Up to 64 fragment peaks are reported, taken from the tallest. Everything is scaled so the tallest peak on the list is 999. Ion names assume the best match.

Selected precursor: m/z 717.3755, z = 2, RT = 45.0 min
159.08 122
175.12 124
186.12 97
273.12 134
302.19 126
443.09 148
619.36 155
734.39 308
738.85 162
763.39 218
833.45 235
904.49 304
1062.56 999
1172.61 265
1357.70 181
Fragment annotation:
ion	m/z
y1	175.12
y5	619.36
y6	734.39
y7	833.45
y8	904.49
y10	1062.56
b2	159.08
b3	273.12
Rank 1: SANVSAAVDSMLLR
Estimated confidence: 99%
Modified residues: none
Formula: C59H104N18O21S
Calculated mass: 1432.7344 Da
Error: +1.4 ppm
Explained intensity: 67%
Neutral mass: 1432.736 Da
Order not fixed by the main ion series: S1-A2, S5-A6, S10-L13

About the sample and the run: Material from Arabidopsis thaliana was analysed. The digest was prepared with trypsin.